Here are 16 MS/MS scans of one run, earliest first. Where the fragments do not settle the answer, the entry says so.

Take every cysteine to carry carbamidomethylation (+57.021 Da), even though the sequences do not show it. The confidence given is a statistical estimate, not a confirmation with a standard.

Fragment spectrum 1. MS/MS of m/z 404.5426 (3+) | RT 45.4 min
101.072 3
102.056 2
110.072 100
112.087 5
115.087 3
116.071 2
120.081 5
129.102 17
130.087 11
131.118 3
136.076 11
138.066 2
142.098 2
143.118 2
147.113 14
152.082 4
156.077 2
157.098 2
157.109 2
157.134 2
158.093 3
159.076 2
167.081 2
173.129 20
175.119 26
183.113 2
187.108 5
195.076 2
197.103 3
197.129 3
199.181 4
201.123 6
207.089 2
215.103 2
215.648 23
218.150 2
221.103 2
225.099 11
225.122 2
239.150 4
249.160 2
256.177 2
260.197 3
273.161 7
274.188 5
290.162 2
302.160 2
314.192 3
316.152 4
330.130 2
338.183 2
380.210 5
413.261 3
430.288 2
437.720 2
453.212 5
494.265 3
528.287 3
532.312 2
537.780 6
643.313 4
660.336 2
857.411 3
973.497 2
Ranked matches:
1. HSIDVDDVRR [firm, 99%]
Cleavages seen: 8 of 9
Neutral mass: 1210.606 Da
Stretches of unproven order: V8-R9
Peak annotations:
| m/z | ion |
|---|---|
| 175.12 | y_1 +R |
| 430.29 | y_3 +VR |
| 215.65 | y_3^2 |
| 273.16 | y_4^2 +D |
| 660.34 | y_5 +D |
| 380.21 | y_6^2 +V |
| 437.72 | y_7^2 +D |
| 494.27 | y_8^2 +I |
| 537.78 | y_9^2 +S |
| 225.10 | b_2 +HS |
| 338.18 | b_3 +I |
| 453.21 | b_4 +D |
| 157.11 | y_1-H2O |
| 158.09 | y_1-NH3 |
| 314.19 | y_2-NH3 |
| 413.26 | y_3-NH3 |
| 528.29 | y_4-NH3 |
| 643.31 | y_5-NH3 |
| 857.41 | y_7-NH3 |
| 207.09 | b_2-H2O |
| 197.10 | a_2 |
| 173.13 | internal-SI-CO |
| 183.11 | internal-SI-H2O |
| 187.11 | internal-DV-CO |
| 201.12 | internal-SI |
| 215.10 | internal-DV |
| 256.18 | internal-VR |
| 316.15 | internal-SID |
| 330.13 | internal-DVD |
| 110.07 | imm(H) |
| 112.09 | imm(R-NH3) |

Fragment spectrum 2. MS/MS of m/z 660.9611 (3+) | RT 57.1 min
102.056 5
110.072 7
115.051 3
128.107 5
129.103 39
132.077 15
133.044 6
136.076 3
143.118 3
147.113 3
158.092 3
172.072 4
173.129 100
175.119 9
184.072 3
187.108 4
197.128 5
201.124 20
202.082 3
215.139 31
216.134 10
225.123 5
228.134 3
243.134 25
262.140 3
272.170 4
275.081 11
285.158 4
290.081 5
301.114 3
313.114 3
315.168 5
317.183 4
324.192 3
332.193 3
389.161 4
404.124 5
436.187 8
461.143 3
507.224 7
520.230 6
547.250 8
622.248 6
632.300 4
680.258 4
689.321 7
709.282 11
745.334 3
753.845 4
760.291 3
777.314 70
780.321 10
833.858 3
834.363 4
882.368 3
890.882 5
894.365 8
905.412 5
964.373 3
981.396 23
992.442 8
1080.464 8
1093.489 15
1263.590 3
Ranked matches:
1. SLNCENGITSKPCGQCR [firm, 99%]
Cleavages seen: 12 of 16
Neutral mass: 1979.861 Da
Stretches of unproven order: S1-L2, G7-I8, G14-C16
Peak annotations:
| m/z | ion |
|---|---|
| 175.12 | y_1 +R |
| 520.23 | y_4 +GQC |
| 680.26 | y_5 +C |
| 777.31 | y_6 +P |
| 389.16 | y_6^2 |
| 905.41 | y_7 +K |
| 992.44 | y_8 +S |
| 1093.49 | y_9 +T |
| 547.25 | y_9^2 |
| 1263.59 | y_11 +GI |
| 632.30 | y_11^2 |
| 689.32 | y_12^2 +N |
| 753.85 | y_13^2 +E |
| 833.86 | y_14^2 +C |
| 890.88 | y_15^2 +N |
| 201.12 | b_2 +SL |
| 315.17 | b_3 +N |
| 158.09 | y_1-NH3 |
| 760.29 | y_6-NH3 |
| 745.33 | y_13-NH3^2 |
| 882.37 | y_15-NH3^2 |
| 173.13 | a_2 |
| 172.07 | internal-NG |
| 197.13 | internal-IT-H2O |
| 215.14 | internal-IT |
| 216.13 | internal-SK |
| 228.13 | internal-LN |
| 275.08 | internal-NC |
| 285.16 | internal-NGI |
| 290.08 | internal-CE |
| 301.11 | internal-ENG |
| 317.18 | internal-TSK |
| 404.12 | internal-NCE |
| 461.14 | internal-CENG |
| 102.06 | imm(E) |
| 133.04 | imm(C(cam)) |
| 834.36 | y_14^2 iso1 |

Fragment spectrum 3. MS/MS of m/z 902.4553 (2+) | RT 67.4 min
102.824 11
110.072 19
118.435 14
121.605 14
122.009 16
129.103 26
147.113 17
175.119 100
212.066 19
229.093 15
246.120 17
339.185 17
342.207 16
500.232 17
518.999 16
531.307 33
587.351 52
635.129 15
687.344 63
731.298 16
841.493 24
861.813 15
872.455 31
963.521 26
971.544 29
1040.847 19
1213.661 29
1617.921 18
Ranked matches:
1. NGGQAYLEVGKPNNGGTK [good, 90%]
Cleavages seen: 6 of 17
Neutral mass: 1802.896 Da
Stretches of unproven order: N1-G3, Q4-Y6, L7-E8, G10-K11, P12-T17
Peak annotations:
| m/z | ion |
|---|---|
| 147.11 | y_1 +K |
| 687.34 | y_7 |
| 872.46 | y_9 +GK |
| 971.54 | y_10 +V |
| 1213.66 | y_12 +LE |
| 229.09 | b_3 +NGG |
| 129.10 | y_1-H2O |
| 212.07 | b_3-NH3 |

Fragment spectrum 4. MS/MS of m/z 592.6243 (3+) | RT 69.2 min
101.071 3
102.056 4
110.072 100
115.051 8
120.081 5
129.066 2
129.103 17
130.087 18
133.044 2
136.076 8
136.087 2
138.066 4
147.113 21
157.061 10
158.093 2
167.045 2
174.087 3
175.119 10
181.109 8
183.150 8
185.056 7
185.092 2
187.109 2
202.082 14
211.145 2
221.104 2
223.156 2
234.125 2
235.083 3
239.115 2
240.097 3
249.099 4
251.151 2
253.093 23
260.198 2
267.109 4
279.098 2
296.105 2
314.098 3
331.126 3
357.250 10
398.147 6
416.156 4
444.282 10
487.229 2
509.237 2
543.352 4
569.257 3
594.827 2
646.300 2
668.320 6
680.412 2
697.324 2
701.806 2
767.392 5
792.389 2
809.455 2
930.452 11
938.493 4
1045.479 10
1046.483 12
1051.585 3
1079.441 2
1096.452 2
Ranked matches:
1. SNEQEHIEEHVSPIK [firm, 99%]
Cleavages seen: 12 of 14
Neutral mass: 1774.851 Da
Stretches of unproven order: S1-N2, Q4-E5
Peak annotations:
| m/z | ion |
|---|---|
| 147.11 | y_1 +K |
| 260.20 | y_2 +I |
| 357.25 | y_3 +P |
| 444.28 | y_4 +S |
| 543.35 | y_5 +V |
| 680.41 | y_6 +H |
| 809.46 | y_7 +E |
| 938.49 | y_8 +E |
| 1051.59 | y_9 +I |
| 594.83 | y_10^2 +H |
| 202.08 | b_2 +SN |
| 331.13 | b_3 +E |
| 1096.45 | b_9 |
| 129.10 | y_1-H2O |
| 130.09 | y_1-NH3 |
| 185.06 | b_2-NH3 |
| 314.10 | b_3-NH3 |
| 701.81 | b_12-NH3^2 |
| 174.09 | a_2 |
| 183.15 | internal-PI-CO |
| 185.09 | internal-SP |
| 187.11 | internal-VS |
| 211.15 | internal-PI |
| 223.16 | internal-HI-CO |
| 239.12 | internal-EH-CO |
| 249.10 | internal-EH-H2O |
| 251.15 | internal-HI |
| 267.11 | internal-EH |
| 509.24 | internal-EHIE |
| 101.07 | imm(Q) |
| 102.06 | imm(E) |
| 110.07 | imm(H) |
Probable second peptide in the scan: HDYVVCYAR, charge 2, m/z 591.77; its peaks: y_1 175.12, b_2 253.09, b_3 416.16, y_5 668.32, y_6 767.39, y_7 930.45, y_8 1045.48

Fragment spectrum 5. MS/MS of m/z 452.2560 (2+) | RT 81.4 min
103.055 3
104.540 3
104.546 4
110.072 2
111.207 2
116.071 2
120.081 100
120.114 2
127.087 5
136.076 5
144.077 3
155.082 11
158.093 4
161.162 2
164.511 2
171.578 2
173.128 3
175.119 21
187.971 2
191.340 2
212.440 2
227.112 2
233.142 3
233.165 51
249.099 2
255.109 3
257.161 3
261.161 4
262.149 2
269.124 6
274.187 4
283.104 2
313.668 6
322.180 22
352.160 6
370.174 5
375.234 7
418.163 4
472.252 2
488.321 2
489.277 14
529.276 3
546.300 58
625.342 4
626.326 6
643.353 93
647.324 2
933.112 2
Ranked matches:
1. LFPGNTVR [firm, 99%]
Cleavages seen: 6 of 7
Neutral mass: 902.497 Da
Stretches of unproven order: L1-F2
Peak annotations:
| m/z | ion |
|---|---|
| 175.12 | y_1 +R |
| 274.19 | y_2 +V |
| 375.23 | y_3 +T |
| 489.28 | y_4 +N |
| 546.30 | y_5 +G |
| 643.35 | y_6 +P |
| 322.18 | y_6^2 |
| 261.16 | b_2 +LF |
| 529.28 | b_5 +PGN |
| 158.09 | y_1-NH3 |
| 257.16 | y_2-NH3 |
| 472.25 | y_4-NH3 |
| 625.34 | y_6-H2O |
| 626.33 | y_6-NH3 |
| 313.67 | y_6-NH3^2 |
| 233.17 | a_2 |
| 127.09 | internal-PG-CO |
| 155.08 | internal-PG |
| 269.12 | internal-PGN |
| 370.17 | internal-PGNT |
| 120.08 | imm(F) |

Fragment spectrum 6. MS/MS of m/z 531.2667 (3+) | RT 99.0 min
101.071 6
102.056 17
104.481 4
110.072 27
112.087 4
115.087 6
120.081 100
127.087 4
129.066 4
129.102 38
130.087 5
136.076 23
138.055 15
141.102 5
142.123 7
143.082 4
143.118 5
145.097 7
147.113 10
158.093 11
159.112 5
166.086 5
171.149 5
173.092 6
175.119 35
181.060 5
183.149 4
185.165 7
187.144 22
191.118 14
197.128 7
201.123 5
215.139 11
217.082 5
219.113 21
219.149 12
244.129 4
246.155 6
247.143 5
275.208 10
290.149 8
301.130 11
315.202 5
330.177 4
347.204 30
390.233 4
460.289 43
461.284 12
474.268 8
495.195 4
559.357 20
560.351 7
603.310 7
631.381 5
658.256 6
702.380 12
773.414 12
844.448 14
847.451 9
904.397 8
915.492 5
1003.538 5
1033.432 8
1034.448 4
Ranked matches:
1. FVYHGANDEVITAR [firm, 99%]
Cleavages seen: 7 of 13
Neutral mass: 1590.778 Da
Stretches of unproven order: F1-V2, Y3-D8
Peak annotations:
| m/z | ion |
|---|---|
| 175.12 | y_1 +R |
| 246.16 | y_2 +A |
| 347.20 | y_3 +T |
| 460.29 | y_4 +I |
| 559.36 | y_5 +V |
| 247.14 | b_2 +FV |
| 904.40 | b_8 |
| 1033.43 | b_9 +E |
| 158.09 | y_1-NH3 |
| 330.18 | y_3-NH3 |
| 219.15 | a_2 |
| 101.07 | internal-GA-CO |
| 129.07 | internal-GA |
| 145.10 | internal-TA-CO |
| 173.09 | internal-TA |
| 301.13 | internal-YH |
| 102.06 | imm(E) |
| 110.07 | imm(H) |
| 112.09 | imm(R-NH3) |
| 120.08 | imm(F) |
| 136.08 | imm(Y) |
Probable second peptide in the scan: ITLNM(ox)GVSEAVADKK, charge 3, m/z 531.28; its peaks: y_1 147.11, b_2 215.14, y_2 275.21, y_3 390.23, y_6 631.38, y_8 847.45, y_10 1003.54

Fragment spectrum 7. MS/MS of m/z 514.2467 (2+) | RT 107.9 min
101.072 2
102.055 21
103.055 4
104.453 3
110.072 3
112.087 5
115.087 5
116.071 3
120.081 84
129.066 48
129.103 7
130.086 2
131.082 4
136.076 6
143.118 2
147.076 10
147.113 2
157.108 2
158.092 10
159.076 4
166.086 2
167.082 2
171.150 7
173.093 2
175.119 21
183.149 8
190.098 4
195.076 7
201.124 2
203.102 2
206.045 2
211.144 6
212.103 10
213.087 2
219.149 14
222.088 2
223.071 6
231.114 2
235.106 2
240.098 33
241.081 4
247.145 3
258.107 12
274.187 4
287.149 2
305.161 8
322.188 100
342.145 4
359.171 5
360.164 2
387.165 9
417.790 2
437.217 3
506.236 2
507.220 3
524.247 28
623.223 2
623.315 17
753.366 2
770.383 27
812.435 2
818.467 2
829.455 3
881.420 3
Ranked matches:
1. EQFVSDFR [firm, 99%]
Cleavages seen: 6 of 7
Neutral mass: 1026.479 Da
Stretches of unproven order: E1-Q2
Peak annotations:
| m/z | ion |
|---|---|
| 175.12 | y_1 +R |
| 322.19 | y_2 +F |
| 437.22 | y_3 +D |
| 524.25 | y_4 +S |
| 623.32 | y_5 +V |
| 770.38 | y_6 +F |
| 258.11 | b_2 +EQ |
| 157.11 | y_1-H2O |
| 158.09 | y_1-NH3 |
| 305.16 | y_2-NH3 |
| 506.24 | y_4-H2O |
| 507.22 | y_4-NH3 |
| 881.42 | y_7-NH3 |
| 240.10 | b_2-H2O |
| 241.08 | b_2-NH3 |
| 387.17 | b_3-H2O |
| 102.06 | a_1 |
| 219.15 | internal-FV-CO |
| 247.15 | internal-FV |
| 101.07 | imm(Q) |
| 112.09 | imm(R-NH3) |
| 120.08 | imm(F) |

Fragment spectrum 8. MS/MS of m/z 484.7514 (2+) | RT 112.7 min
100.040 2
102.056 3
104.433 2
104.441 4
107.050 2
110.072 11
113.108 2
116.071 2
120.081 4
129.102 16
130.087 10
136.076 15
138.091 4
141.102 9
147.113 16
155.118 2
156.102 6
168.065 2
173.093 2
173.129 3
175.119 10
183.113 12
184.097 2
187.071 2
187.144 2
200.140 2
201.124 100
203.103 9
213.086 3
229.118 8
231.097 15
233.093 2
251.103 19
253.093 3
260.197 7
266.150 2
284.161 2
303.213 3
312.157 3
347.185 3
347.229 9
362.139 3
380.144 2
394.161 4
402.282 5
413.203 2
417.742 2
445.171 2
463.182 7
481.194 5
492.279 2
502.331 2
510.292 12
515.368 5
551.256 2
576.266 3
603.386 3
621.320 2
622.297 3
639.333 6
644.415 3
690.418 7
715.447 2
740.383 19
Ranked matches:
1. DLTEYSIK [firm, 99%]
Cleavages seen: 6 of 7
Neutral mass: 967.488 Da
Stretches of unproven order: D1-L2
Peak annotations:
| m/z | ion |
|---|---|
| 147.11 | y_1 +K |
| 260.20 | y_2 +I |
| 347.23 | y_3 +S |
| 510.29 | y_4 +Y |
| 639.33 | y_5 +E |
| 740.38 | y_6 +T |
| 229.12 | b_2 +DL |
| 129.10 | y_1-H2O |
| 130.09 | y_1-NH3 |
| 492.28 | y_4-H2O |
| 621.32 | y_5-H2O |
| 312.16 | b_3-H2O |
| 201.12 | a_2 |
| 203.10 | internal-TE-CO |
| 213.09 | internal-TE-H2O |
| 231.10 | internal-TE |
| 233.09 | internal-YS-H2O |
| 251.10 | internal-YS |
| 380.14 | internal-EYS |
| 394.16 | internal-TEY |
| 481.19 | internal-TEYS |
| 102.06 | imm(E) |
| 136.08 | imm(Y) |
Probable second peptide in the scan: NLHDAALAELVKR, charge 3, m/z 483.94; its peaks: y_1 175.12, y_2 303.21, y_3 402.28, y_4 515.37, b_5 551.26, b_6 622.30, y_6 715.45

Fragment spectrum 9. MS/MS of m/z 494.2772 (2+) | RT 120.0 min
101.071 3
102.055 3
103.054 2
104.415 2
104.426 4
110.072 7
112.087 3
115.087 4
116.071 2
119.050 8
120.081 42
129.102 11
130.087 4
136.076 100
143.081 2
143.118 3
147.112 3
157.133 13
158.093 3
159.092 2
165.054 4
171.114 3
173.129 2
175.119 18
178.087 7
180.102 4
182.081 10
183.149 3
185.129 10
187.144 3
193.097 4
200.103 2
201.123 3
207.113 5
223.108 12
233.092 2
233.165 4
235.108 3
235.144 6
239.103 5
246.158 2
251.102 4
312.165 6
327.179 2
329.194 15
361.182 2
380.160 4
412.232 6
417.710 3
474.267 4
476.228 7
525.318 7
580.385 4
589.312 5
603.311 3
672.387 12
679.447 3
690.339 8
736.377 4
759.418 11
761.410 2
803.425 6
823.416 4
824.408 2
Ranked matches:
1. ALLSELGER [good, 90%]
Cleavages seen: 6 of 8
Neutral mass: 986.540 Da
Stretches of unproven order: A1-L2, G7-E8
Peak annotations:
| m/z | ion |
|---|---|
| 175.12 | y_1 +R |
| 361.18 | y_3 +GE |
| 474.27 | y_4 +L |
| 603.31 | y_5 +E |
| 690.34 | y_6 +S |
| 803.43 | y_7 +L |
| 185.13 | b_2 +AL |
| 158.09 | y_1-NH3 |
| 157.13 | a_2 |
| 102.06 | imm(E) |
| 112.09 | imm(R-NH3) |
Probable second peptide in the scan: YSFLM(ox)PGR, charge 2, m/z 493.74; its peaks: b_2 251.10, y_3 329.19, y_4 476.23, y_5 589.31, y_6 736.38, y_7 823.42

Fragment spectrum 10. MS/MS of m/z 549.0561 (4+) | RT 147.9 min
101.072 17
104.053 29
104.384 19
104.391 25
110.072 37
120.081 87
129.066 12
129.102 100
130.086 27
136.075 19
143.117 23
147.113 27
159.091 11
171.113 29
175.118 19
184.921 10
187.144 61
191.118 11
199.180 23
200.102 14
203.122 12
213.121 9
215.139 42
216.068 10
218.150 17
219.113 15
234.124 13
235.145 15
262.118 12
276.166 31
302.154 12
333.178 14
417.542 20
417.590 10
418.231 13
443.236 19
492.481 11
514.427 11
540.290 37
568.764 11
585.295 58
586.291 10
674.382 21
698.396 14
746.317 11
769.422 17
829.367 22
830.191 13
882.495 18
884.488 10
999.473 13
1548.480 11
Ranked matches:
1. IGVTAGPHAQIFEVVKQEAAK [good, 90%]
Cleavages seen: 5 of 20
Neutral mass: 2192.195 Da
Stretches of unproven order: I1-G2, V3-V15, K16-Q17, E18-A19
Peak annotations:
| m/z | ion |
|---|---|
| 147.11 | y_1 +K |
| 218.15 | y_2 +A |
| 418.23 | y_4 +EA |
| 674.38 | y_6 +KQ |
| 171.11 | b_2 +IG |
| 129.10 | y_1-H2O |
| 130.09 | y_1-NH3 |
| 143.12 | a_2 |
| 101.07 | imm(Q) |
| 110.07 | imm(H) |
| 120.08 | imm(F) |

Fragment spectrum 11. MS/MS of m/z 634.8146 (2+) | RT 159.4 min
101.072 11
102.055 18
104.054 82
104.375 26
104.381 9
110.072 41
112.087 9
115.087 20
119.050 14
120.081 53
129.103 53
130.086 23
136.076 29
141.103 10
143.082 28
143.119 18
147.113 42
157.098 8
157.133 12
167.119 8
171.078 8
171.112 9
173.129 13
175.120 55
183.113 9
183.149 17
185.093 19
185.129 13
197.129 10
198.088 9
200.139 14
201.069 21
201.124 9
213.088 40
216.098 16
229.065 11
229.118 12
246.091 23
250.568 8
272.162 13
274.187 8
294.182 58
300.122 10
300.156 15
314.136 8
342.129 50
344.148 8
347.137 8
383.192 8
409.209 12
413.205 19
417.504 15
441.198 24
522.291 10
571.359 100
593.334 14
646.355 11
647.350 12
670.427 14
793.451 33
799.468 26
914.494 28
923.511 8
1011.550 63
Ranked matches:
1. MNTESLALDFK [firm, 99%]
Cleavages seen: 8 of 10
Neutral mass: 1267.615 Da
Stretches of unproven order: M1-N2, S5-L6
Peak annotations:
| m/z | ion |
|---|---|
| 147.11 | y_1 +K |
| 294.18 | y_2 +F |
| 409.21 | y_3 +D |
| 522.29 | y_4 +L |
| 593.33 | y_5 +A |
| 793.45 | y_7 +SL |
| 246.09 | b_2 +MN |
| 347.14 | b_3 +T |
| 129.10 | y_1-H2O |
| 130.09 | y_1-NH3 |
| 229.07 | b_2-NH3 |
| 272.16 | internal-SLA |
| 300.16 | internal-ALD |
| 102.06 | imm(E) |
| 104.05 | imm(M) |
| 120.08 | imm(F) |
Probable second peptide in the scan: AALPDEVPLSVR, charge 2, m/z 633.86; its peaks: b_2 143.08, y_1 175.12, y_2 274.19, y_5 571.36, y_6 670.43, y_7 799.47, y_8 914.49, y_9 1011.55

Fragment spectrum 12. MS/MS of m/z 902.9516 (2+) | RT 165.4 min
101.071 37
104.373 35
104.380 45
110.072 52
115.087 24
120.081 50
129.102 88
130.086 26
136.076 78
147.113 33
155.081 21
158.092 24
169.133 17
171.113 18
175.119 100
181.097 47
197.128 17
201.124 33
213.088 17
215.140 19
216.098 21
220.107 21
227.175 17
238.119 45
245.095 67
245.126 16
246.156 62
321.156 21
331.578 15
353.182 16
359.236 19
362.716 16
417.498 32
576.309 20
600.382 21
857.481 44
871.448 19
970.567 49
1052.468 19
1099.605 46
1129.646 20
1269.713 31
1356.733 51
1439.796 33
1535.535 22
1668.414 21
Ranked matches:
1. M(ox)PGM(ox)SGLELQEQLIAR [firm, 99%]
Cleavages seen: 10 of 15
Neutral mass: 1803.889 Da
Stretches of unproven order: M1-P2, G3-M4, G6-L7, Q10-E11, Q12-L13
Peak annotations:
| m/z | ion |
|---|---|
| 175.12 | y_1 +R |
| 246.16 | y_2 +A |
| 359.24 | y_3 +I |
| 600.38 | y_5 +QL |
| 857.48 | y_7 +QE |
| 970.57 | y_8 +L |
| 1099.61 | y_9 +E |
| 1269.71 | y_11 +GL |
| 1356.73 | y_12 +S |
| 245.10 | b_2 +M(ox)P |
| 158.09 | y_1-NH3 |
| 181.10 | b_2-CH4SO |
| 238.12 | b_3-CH4SO |
| 101.07 | imm(Q) |

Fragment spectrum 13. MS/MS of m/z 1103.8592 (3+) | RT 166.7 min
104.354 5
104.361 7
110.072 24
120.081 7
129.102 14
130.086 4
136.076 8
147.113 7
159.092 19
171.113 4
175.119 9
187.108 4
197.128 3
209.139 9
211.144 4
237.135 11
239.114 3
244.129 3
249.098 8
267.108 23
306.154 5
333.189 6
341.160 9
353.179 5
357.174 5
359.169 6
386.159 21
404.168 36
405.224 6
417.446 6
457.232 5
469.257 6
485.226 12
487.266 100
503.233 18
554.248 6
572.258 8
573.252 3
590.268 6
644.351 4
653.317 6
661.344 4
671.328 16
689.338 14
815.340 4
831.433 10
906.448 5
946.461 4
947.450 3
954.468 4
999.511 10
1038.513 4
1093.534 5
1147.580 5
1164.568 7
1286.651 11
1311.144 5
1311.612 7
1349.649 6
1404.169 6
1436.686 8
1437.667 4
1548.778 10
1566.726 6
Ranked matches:
1. EHHVSVPTSAVDEDKLESGQAFDGSSIPGWK [good, 90%]
Cleavages seen: 14 of 30
Neutral mass: 3308.556 Da
Stretches of unproven order: E1-H2, P7-E17, G19-Q20, G24-I27, P28-G29
Peak annotations:
| m/z | ion |
|---|---|
| 147.11 | y_1 +K |
| 333.19 | y_2 +W |
| 487.27 | y_4 +PG |
| 831.43 | y_8 |
| 946.46 | y_9 +D |
| 1093.53 | y_10 +F |
| 1164.57 | y_11 +A |
| 1349.65 | y_13 +GQ |
| 1436.69 | y_14 +S |
| 1404.17 | y_27^2 |
| 267.11 | b_2 +EH |
| 404.17 | b_3 +H |
| 503.23 | b_4 +V |
| 590.27 | b_5 +S |
| 689.34 | b_6 +V |
| 129.10 | y_1-H2O |
| 130.09 | y_1-NH3 |
| 469.26 | y_4-H2O |
| 249.10 | b_2-H2O |
| 386.16 | b_3-H2O |
| 485.23 | b_4-H2O |
| 572.26 | b_5-H2O |
| 671.33 | b_6-H2O |
| 239.11 | a_2 |
| 661.34 | a_6 |
| 171.11 | internal-AV |
| 187.11 | internal-VS |
| 197.13 | internal-VP |
| 209.14 | internal-HV-CO |
| 211.14 | internal-IP |
| 237.14 | internal-HV |
| 244.13 | internal-DK |
| 341.16 | internal-PGW |
| 110.07 | imm(H) |
| 120.08 | imm(F) |
| 159.09 | imm(W) |

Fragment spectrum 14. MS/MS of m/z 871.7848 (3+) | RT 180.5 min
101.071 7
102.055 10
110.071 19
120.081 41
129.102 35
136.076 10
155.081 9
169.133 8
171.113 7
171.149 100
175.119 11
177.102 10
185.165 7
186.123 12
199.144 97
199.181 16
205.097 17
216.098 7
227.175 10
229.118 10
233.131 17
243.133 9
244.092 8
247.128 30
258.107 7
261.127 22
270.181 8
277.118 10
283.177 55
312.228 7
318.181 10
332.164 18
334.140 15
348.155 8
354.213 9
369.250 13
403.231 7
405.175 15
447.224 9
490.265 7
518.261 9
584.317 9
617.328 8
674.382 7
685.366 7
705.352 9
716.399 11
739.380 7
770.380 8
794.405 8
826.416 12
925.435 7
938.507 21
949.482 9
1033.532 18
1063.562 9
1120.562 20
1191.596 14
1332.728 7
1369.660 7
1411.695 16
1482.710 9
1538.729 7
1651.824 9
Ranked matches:
1. VVLGFEAPGKPSSNAADKQEVELID [tentative, 60%]
Neutral mass: 2612.333 Da
Peak annotations:
| m/z | ion |
|---|---|
| 247.13 | y_2 +ID |
| 949.48 | y_18^2 |
| 199.14 | b_2 +VV |
| 312.23 | b_3 +L |
| 369.25 | b_4 +G |
| 716.40 | b_7 +FEA |
| 229.12 | y_2-H2O |
| 171.15 | a_2 |
| 258.11 | internal-AAD |
| 270.18 | internal-VLG |
| 283.18 | internal-PGK |
| 318.18 | internal-LGF |
| 334.14 | internal-GFE |
| 348.16 | internal-FEA |
| 354.21 | internal-APGK |
| 405.18 | internal-GFEA |
| 447.22 | internal-LGFE |
| 101.07 | imm(Q) |
| 102.06 | imm(E) |
| 120.08 | imm(F) |

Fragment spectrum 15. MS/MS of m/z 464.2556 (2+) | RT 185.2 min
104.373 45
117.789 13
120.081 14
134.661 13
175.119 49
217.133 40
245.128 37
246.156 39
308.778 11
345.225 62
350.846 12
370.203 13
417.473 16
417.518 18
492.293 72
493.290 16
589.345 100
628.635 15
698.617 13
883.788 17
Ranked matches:
1. (pyro)-QNLPFVAR [firm, 99%]
Cleavages seen: 5 of 7
Neutral mass: 926.497 Da
Stretches of unproven order: Q1-L3
Peak annotations:
| m/z | ion |
|---|---|
| 175.12 | y_1 +R |
| 246.16 | y_2 +A |
| 345.23 | y_3 +V |
| 492.29 | y_4 +F |
| 589.35 | y_5 +P |
| 217.13 | internal-PF-CO |
| 245.13 | internal-PF |
| 120.08 | imm(F) |

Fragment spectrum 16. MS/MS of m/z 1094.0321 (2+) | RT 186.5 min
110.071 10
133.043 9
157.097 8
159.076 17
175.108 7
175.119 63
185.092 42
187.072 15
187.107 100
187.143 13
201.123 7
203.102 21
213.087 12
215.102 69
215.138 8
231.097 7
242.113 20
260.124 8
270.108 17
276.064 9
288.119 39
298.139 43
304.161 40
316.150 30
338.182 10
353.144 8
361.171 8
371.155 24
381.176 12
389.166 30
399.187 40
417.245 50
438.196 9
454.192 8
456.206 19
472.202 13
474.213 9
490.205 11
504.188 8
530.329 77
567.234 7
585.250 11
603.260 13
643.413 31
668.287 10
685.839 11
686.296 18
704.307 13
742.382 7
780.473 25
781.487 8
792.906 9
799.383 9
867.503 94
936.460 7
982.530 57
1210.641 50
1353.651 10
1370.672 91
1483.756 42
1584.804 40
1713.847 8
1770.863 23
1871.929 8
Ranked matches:
1. DVTTGETLCDIDSHILLER [firm, 99%]
Cleavages seen: 16 of 18
Neutral mass: 2186.050 Da
Stretches of unproven order: D1-V2, D10-I11
Peak annotations:
| m/z | ion |
|---|---|
| 175.12 | y_1 +R |
| 304.16 | y_2 +E |
| 417.25 | y_3 +L |
| 530.33 | y_4 +L |
| 643.41 | y_5 +I |
| 780.47 | y_6 +H |
| 867.50 | y_7 +S |
| 982.53 | y_8 +D |
| 1210.64 | y_10 +DI |
| 1370.67 | y_11 +C |
| 685.84 | y_11^2 |
| 1483.76 | y_12 +L |
| 742.38 | y_12^2 |
| 1584.80 | y_13 +T |
| 792.91 | y_13^2 |
| 1713.85 | y_14 +E |
| 1770.86 | y_15 +G |
| 1871.93 | y_16 +T |
| 936.46 | y_16^2 |
| 215.10 | b_2 +DV |
| 316.15 | b_3 +T |
| 603.26 | b_6 +TGE |
| 704.31 | b_7 +T |
| 1353.65 | y_11-NH3 |
| 298.14 | b_3-H2O |
| 399.19 | b_4-H2O |
| 456.21 | b_5-H2O |
| 585.25 | b_6-H2O |
| 686.30 | b_7-H2O |
| 799.38 | b_8-H2O |
| 187.11 | a_2 |
| 159.08 | internal-TG |
| 175.11 | internal-TT-CO |
| 185.09 | internal-TT-H2O |
| 187.07 | internal-GE |
| 187.14 | internal-TL-CO |
| 201.12 | internal-VT |
| 203.10 | internal-TT |
| 213.09 | internal-ET-H2O |
| 215.14 | internal-TL |
| 231.10 | internal-ET |
| 242.11 | internal-TTG-H2O |
| 260.12 | internal-TTG |
| 270.11 | internal-TGE-H2O |
| 276.06 | internal-CD |
| 288.12 | internal-TGE |
| 338.18 | internal-SHI |
| 389.17 | internal-TTGE |
| 110.07 | imm(H) |
| 133.04 | imm(C(cam)) |

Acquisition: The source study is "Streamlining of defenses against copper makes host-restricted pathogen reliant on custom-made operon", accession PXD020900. The sample was sourced from Bordetella bronchiseptica. Experimental condition: material: cells; medium: Stainer-Scholte medium. Digest: trypsin. Data acquired on Q Exactive.